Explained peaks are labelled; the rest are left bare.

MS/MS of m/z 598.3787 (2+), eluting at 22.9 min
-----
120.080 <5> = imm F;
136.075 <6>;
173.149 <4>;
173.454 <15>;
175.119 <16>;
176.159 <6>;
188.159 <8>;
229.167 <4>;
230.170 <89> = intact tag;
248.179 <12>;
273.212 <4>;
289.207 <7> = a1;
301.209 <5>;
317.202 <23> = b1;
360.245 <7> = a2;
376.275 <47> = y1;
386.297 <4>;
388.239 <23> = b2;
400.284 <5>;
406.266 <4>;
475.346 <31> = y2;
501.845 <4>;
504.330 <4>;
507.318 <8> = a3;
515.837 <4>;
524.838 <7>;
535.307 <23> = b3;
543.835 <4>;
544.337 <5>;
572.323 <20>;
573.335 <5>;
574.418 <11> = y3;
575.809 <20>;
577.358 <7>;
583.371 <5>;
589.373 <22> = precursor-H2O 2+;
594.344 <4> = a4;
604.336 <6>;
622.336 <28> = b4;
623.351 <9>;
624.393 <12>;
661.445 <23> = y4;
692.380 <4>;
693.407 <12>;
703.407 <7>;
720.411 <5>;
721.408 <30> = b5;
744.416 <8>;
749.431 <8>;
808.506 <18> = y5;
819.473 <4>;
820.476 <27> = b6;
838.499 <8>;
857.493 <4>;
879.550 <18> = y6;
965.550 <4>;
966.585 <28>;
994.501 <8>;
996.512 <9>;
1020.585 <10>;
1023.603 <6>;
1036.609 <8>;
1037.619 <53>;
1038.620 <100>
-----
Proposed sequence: [TMT6plex]-SAFSVVK[TMT6plex] [very strong, 99%]
Theoretical neutral mass: 1194.7378 Da | Error: +4.2 ppm | Bonds covered: 6 of 6 | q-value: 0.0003 | Order taken from the database: none

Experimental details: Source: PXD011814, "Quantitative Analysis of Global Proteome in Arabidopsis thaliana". Taxonomy: Arabidopsis thaliana. Recorded for this sample: material: seedling. The protease here was trypsin. Instrument: Q Exactive, HCD.